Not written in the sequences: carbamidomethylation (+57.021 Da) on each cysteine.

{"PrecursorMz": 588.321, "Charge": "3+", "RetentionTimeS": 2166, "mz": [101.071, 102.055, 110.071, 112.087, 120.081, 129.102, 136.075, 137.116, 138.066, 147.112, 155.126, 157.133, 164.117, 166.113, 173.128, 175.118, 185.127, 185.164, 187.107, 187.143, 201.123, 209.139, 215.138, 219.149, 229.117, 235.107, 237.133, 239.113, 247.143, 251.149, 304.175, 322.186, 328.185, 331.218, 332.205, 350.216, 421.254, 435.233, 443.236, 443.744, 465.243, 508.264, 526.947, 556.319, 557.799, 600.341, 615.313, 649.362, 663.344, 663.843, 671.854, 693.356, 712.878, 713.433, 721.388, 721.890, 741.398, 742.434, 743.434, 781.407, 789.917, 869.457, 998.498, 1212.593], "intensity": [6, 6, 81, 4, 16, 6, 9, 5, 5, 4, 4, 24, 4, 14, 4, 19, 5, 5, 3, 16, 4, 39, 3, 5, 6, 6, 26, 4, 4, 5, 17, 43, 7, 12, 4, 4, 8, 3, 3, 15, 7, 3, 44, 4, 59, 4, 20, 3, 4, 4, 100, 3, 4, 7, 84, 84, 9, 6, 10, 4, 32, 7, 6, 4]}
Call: AIHVLDVEQGQLERR, probability 0.99
Share of listed intensity explained: 86% | Bonds covered: 9 of 14 | Organism: Homo sapiens | Precursor neutral mass: 1761.941 Da
Fragment ions:
Q immonium: 101.07
E immonium: 102.06
H immonium: 110.07
R-NH3 immonium: 112.09
a2: 157.13
y2++: 166.11
y1: 175.12
b2: 185.13
int LD-CO: 201.12
int HV-CO: 209.14
int LD: 229.12
int HV: 237.13
int IH: 251.15
b3-H2O: 304.18
b3: 322.19
int VLD: 328.19
y2: 331.22
int IHV: 350.22
b4: 421.25
y7-NH3++: 435.23
y3-NH3: 443.24
y7++: 443.74
int HVLD: 465.24
y8++: 508.26
y13+++: 526.95
y4-NH3: 556.32
y9++: 557.80
y10++: 615.31
b6: 649.36
y11-NH3++: 663.34
y11-NH3++ M+1: 663.84
y11++: 671.85
y12-NH3++: 712.88
y12++: 721.39
y12++ M+1: 721.89
y6-NH3: 741.40
y13-NH3++: 781.41
y13++: 789.92
y7-NH3: 869.46
y8-NH3: 998.50
y10-NH3: 1212.59

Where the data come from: The specimen is from Homo sapiens. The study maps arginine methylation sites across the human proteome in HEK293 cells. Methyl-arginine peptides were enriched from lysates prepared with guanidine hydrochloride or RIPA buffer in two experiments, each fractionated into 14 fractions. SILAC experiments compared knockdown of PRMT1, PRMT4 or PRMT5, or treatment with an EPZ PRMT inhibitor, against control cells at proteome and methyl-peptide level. Proteins were subjected to digestion with trypsin. Ions fragmented via HCD.